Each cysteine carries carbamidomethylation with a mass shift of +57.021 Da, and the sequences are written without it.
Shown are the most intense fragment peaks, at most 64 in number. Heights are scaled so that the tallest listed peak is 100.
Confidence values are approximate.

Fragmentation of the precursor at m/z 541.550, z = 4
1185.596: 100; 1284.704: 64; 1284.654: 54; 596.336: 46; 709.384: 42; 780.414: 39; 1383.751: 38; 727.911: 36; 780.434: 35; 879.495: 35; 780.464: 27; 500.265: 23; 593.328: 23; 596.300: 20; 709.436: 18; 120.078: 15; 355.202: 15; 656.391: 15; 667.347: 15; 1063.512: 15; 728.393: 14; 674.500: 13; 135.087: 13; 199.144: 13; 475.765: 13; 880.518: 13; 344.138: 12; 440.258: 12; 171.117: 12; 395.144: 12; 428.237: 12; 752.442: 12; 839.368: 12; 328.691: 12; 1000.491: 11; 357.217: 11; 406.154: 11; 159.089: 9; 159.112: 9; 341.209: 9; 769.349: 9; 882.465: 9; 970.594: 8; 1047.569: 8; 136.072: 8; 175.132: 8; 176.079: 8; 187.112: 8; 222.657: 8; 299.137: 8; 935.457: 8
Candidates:
1. VRDGPAIAVVSVVEDPDLRR - 90%
PTMs: none; Molecular formula: C93H159N29O30; Theoretical neutral mass: 2162.1808 Da; Share of listed intensity explained: 33%; Protein match: Trematode PH-like domain-containing protein (T265_08367, A0A074Z9A9); Location: 158-177; Organism: Opisthorchis viverrini
Peak identities:
1185.596: 100 <?>; 1284.704: 64 <y11>; 1284.654: 54 <?>; 596.336: 46 <?>; 709.384: 42 <?>; 780.414: 39 <?>; 1383.751: 38 <y12>; 727.911: 36 <y13++>; 780.434: 35 <b8>; 879.495: 35 <b9>; 780.464: 27 <?>; 500.265: 23 <y8++>; 593.328: 23 <?>; 596.300: 20 <?>; 709.436: 18 <?>; 120.078: 15 <b2-NH3++>; 355.202: 15 <b7++>; 656.391: 15 <y5>; 667.347: 15 <?>; 1063.512: 15 <?>; 728.393: 14 <?>; 674.500: 13 <?>; 135.087: 13 <?>; 199.144: 13 <?>; 475.765: 13 <?>; 880.518: 13 <?>; 344.138: 12 <?>; 440.258: 12 <b9++>; 171.117: 12 <?>; 395.144: 12 <?>; 428.237: 12 <?>; 752.442: 12 <a8>; 839.368: 12 <?>; 328.691: 12 <y5++>; 1000.491: 11 <?>; 357.217: 11 <?>; 406.154: 11 <?>; 159.089: 9 <?>; 159.112: 9 <?>; 341.209: 9 <?>; 769.349: 9 <?>; 882.465: 9 <?>; 970.594: 8 <?>; 1047.569: 8 <?>; 136.072: 8 <?>; 175.132: 8 <?>; 176.079: 8 <?>; 187.112: 8 <y4+++>; 222.657: 8 <y3++>; 299.137: 8 <?>; 935.457: 8 <?>

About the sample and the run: Species of origin: Opisthorchis viverrini. Sample details: material: extracellular vesicles pelleting at 15,000 g (microvesicles); extract: EV cargo (luminal) proteins. Digestion was done with trypsin. Mass spectrometer: TripleTOF 6600.